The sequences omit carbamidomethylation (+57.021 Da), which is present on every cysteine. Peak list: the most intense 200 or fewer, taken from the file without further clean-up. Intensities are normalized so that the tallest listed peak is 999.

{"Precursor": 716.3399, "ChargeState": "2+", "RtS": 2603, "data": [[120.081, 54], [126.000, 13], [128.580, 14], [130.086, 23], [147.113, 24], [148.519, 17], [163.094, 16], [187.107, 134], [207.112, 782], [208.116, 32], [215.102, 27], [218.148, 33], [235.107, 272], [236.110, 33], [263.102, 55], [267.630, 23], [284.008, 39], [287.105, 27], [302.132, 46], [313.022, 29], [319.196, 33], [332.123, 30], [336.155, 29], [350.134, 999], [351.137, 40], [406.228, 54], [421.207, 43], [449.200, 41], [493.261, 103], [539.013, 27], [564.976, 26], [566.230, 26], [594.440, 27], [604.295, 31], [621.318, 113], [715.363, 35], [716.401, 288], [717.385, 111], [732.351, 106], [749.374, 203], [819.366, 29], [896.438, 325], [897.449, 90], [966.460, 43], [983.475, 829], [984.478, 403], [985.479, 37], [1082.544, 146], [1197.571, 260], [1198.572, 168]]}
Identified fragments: 147.113 y1, 218.148 y2, 319.196 y3, 406.228 y4, 493.261 y5, 621.318 y6, 749.374 y7, 896.438 y8, 983.475 y9, 1082.544 y10, 1197.571 y11, 235.107 b2, 350.134 b3, 449.200 b4, 130.086 y1-NH3, 604.295 y6-NH3, 732.351 y7-NH3, 332.123 b3-H2O, 207.112 a2, 421.207 a4, 187.107 int(VS), 215.102 int(DV), 263.102 int(FD), 302.132 int(DVS), 120.081 Imm-F, 208.116 a2 13C, 236.110 b2 13C, 351.137 b3 13C, 897.449 y8 13C, 984.478 y9 13C, 985.479 y9 13C2, 1198.572 y11 13C
Best candidate: SFDVSFQQSSTAK (0.99)
Mods: none
Molecular formula: C62H94N16O23
Cleavages seen: 11 of 12
From protein: Tumor protein 63 (TP63, Q9H3D4)
Residues: 176-188
Species: Homo sapiens
Residues whose order the peaks leave open: S1-F2

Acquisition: The specimen is from Homo sapiens. Fragmentation was done with HCD.